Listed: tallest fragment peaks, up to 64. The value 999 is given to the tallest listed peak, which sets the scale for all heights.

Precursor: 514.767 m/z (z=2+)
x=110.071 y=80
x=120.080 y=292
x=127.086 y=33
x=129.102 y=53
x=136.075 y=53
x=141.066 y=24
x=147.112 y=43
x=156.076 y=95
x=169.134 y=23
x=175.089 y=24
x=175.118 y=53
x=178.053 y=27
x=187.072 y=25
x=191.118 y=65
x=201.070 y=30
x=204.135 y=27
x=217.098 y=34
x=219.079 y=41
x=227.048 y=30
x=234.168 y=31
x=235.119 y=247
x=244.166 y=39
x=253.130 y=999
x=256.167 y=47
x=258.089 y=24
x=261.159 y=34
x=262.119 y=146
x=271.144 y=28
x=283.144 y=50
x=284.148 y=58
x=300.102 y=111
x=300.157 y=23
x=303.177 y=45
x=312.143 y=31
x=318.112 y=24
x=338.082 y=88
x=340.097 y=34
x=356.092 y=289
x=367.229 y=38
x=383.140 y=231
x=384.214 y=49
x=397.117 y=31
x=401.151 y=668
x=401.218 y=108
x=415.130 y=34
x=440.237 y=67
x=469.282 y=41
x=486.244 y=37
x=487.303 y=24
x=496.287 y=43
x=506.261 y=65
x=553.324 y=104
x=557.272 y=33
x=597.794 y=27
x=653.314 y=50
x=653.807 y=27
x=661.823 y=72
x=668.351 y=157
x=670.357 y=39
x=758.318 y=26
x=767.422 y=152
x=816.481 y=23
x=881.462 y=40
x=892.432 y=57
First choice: FNVDLHQR - confident
PTMs: none | Monoisotopic mass: 1027.5199 Da | Share of listed intensity explained: 22% | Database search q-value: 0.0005 | Observed mass: 1027.519 Da
What each peak is: 110.071 -> imm. H | 120.080 -> imm. F | 175.118 -> y1 | 262.119 -> b2 | 303.177 -> y2 | 384.214 -> y6++ | 440.237 -> y3 | 506.261 -> p-NH3++ | 553.324 -> y4 | 668.351 -> y5 | 767.422 -> y6 | 881.462 -> y7

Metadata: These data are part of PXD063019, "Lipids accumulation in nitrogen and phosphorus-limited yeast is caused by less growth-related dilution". Organisms in this study: Yarrowia lipolytica and Rhodotorula toruloides. Sample details: strain: IFO0880; material: cells; method: label-free data-dependent acquisition, Orbitrap Fusion Lumos. Peptides were produced with trypsin as the protease. These are HCD spectra.